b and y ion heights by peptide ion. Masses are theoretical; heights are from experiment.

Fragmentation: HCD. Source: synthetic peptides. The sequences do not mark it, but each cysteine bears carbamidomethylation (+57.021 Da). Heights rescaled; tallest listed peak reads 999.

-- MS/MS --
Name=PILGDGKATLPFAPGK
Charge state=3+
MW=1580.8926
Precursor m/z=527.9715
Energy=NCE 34
#m/z,интенсивность,отнесение
147.113,114,y1
204.134,108,y2
211.144,441,b2
301.187,999,y3
308.676,215,y6^2+
324.228,81,b3
365.218,11,y7^2+
372.224,188,y4
376.719,24,b8^2+
381.250,21,b4
427.243,37,b9^2+
483.785,17,b10^2+
496.277,56,b5
515.308,19,y10^2+
519.293,71,y5
543.819,50,y11^2+
553.298,17,b6
601.332,34,y12^2+
605.845,8,b12^2+
616.345,474,y6
629.843,77,y13^2+
681.393,38,b7
686.385,227,y14^2+
729.429,71,y7
742.927,56,y15^2+
752.430,22,b8
830.477,74,y8
853.478,29,b9
901.514,78,y9
966.562,18,b10
1258.679,7,y13

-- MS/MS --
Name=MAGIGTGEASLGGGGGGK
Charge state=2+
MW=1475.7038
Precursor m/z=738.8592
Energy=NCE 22
#m/z,интенсивность,отнесение
147.113,40,y1
203.085,84,b2
204.134,35,y2
260.106,275,b3
261.156,31,y3
318.177,30,y4
373.190,376,b4
375.199,42,y5
430.212,93,b5
432.220,70,y6
489.242,235,y7
531.260,109,b6
552.768,92,y14^2+
588.281,27,b7
602.326,117,y8
609.310,167,y15^2+
637.820,526,y16^2+
673.339,172,y17^2+
689.358,232,y9
717.324,103,b8
760.395,256,y10
788.361,89,b9
875.393,37,b10
889.437,112,y11
946.459,420,y12
988.477,56,b11
1047.506,262,y13
1104.528,999,y14
1217.612,45,y15
1274.634,77,y16

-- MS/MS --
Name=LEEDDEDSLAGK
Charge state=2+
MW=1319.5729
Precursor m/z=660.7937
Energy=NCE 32
#m/z,интенсивность,отнесение
147.113,578,y1
204.134,387,y2
243.134,999,b2
275.171,617,y3
388.255,189,y4
475.209,137,y9^2+
475.287,287,y5
590.314,334,y6
719.357,360,y7
834.384,408,y8
949.411,545,y9
1078.453,812,y10
1207.496,235,y11

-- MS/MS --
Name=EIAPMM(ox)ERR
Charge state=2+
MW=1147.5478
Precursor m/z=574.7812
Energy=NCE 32
#m/z,интенсивность,отнесение
175.119,851,y1
243.134,662,b2
314.171,81,b3
331.220,999,y2
418.199,795,y6^2+
453.718,444,y7^2+
835.391,255,y6
906.428,168,y7
974.443,181,b8

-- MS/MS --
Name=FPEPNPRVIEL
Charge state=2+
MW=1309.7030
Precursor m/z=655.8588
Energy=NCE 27
#m/z,интенсивность,отнесение
132.102,57,y1
245.128,343,b2
261.145,55,y2
374.171,560,b3
419.714,10,b7^2+
420.751,2,y7^2+
469.277,335,y8^2+
471.224,9,b4
473.297,3,y4
525.790,123,b9^2+
533.798,50,y9^2+
582.325,797,y10^2+
585.267,49,b5
590.311,296,b10^2+
629.398,11,y5
726.451,144,y6
838.421,9,b7
840.494,42,y7
937.547,999,y8
1050.573,70,b9
1066.589,248,y9
1163.642,56,y10
1179.616,30,b10

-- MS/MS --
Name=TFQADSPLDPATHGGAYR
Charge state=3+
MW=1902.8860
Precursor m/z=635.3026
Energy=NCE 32
#m/z,интенсивность,отнесение
175.119,159,y1
249.123,196,b2
330.664,85,y6^2+
338.182,26,y2
377.182,117,b3
381.188,59,y7^2+
416.707,32,y8^2+
448.219,39,b4
465.233,805,y9^2+
466.241,52,y4
522.747,181,y10^2+
523.262,269,y5
579.289,88,y11^2+
627.815,576,y12^2+
660.321,180,y6
671.331,261,y13^2+
719.833,31,b14^2+
728.844,124,y14^2+
761.369,144,y7
764.363,152,y15^2+
828.392,62,y16^2+
832.406,79,y8
929.459,999,y9
1044.486,223,y10
1157.570,49,y11
1254.623,62,y12

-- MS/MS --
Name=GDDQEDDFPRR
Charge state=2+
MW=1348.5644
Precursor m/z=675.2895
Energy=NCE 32
#m/z,интенсивность,отнесение
173.056,68,b2
175.119,632,y1
288.083,75,b3
345.688,489,y5^2+
403.201,165,y6^2+
416.141,89,b4
428.273,100,y3
467.723,59,y7^2+
531.752,786,y8^2+
545.184,68,b5
575.341,959,y4
589.265,999,y9^2+
646.779,39,y10^2+
660.211,49,b6
690.368,164,y5
775.238,151,b7
805.395,40,y6
934.438,32,y7
1175.460,115,b10

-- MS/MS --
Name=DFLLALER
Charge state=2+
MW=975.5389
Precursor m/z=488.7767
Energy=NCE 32
#m/z,интенсивность,отнесение
175.119,177,y1
263.103,681,b2
301.187,9,y5^2+
304.162,48,y2
357.729,6,y6^2+
376.187,224,b3
417.246,168,y3
488.283,999,y4
560.308,9,b5
601.367,939,y5
714.451,542,y6

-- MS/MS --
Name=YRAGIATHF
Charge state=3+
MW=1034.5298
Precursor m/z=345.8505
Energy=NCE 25
#m/z,интенсивность,отнесение
160.589,5,b2^2+
166.086,47,y1
196.108,8,b3^2+
224.619,27,b4^2+
238.119,66,y4^2+
294.661,10,y5^2+
303.145,386,y2
320.172,61,b2
391.209,37,b3
404.193,208,y3
436.741,42,y8^2+
448.230,999,b4
475.230,528,y4
561.314,166,b5
588.314,27,y5
716.373,8,y7
733.399,8,b7

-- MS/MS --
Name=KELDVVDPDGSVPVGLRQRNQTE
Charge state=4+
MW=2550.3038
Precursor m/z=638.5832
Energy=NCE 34
#m/z,интенсивность,отнесение
148.060,191,y1
249.108,14,y2
258.145,29,b2
371.229,45,b3
400.213,7,b7^2+
433.237,65,y11^3+
486.256,101,b4
551.292,66,y9^2+
584.971,258,y16^3+
585.324,499,b5
600.826,44,y10^2+
623.313,103,y17^3+
649.352,999,y11^2+
676.341,9,b13^2+
684.393,107,b6
689.359,9,y19^3+
698.886,125,y12^2+
742.402,117,y13^2+
754.386,10,b15^2+
770.913,555,y14^2+
775.369,14,y6
799.420,249,b7
828.427,384,y15^2+
876.953,268,y16^2+
934.466,40,y17^2+
1155.553,19,b11

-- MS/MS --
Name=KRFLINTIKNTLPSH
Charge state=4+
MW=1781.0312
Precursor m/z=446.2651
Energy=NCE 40
#m/z,интенсивность,отнесение
156.077,999,y1
170.584,23,y3^2+
243.109,279,y2
273.182,32,b4^2+
285.203,20,b2
329.724,20,b5^2+
340.162,376,y3
398.719,11,y7^2+
432.272,25,b3
437.269,44,b7^2+
453.246,44,y4
545.356,122,b4
554.293,25,y5
614.880,12,b10^2+
658.440,55,b5
772.483,37,b6
873.531,29,b7
986.615,32,b8

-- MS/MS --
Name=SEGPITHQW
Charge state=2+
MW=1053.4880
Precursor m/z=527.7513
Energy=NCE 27
#m/z,интенсивность,отнесение
205.097,93,y1
217.082,832,b2
274.103,191,b3
333.156,94,y2
342.677,11,y5^2+
371.156,18,b4
391.203,424,y6^2+
419.714,637,y7^2+
425.706,16,b8^2+
470.215,182,y3
484.235,58,y8^2+
484.240,58,b5
571.262,407,y4
585.288,7,b6
684.346,157,y5
722.347,20,b7
781.399,257,y6
838.421,999,y7
850.405,40,b8
967.463,11,y8

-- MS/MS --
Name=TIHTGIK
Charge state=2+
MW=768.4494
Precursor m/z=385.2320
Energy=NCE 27
#m/z,интенсивность,отнесение
147.113,382,y1
215.139,118,b2
278.166,678,y5^2+
334.708,84,y6^2+
418.266,233,y4
555.325,999,y5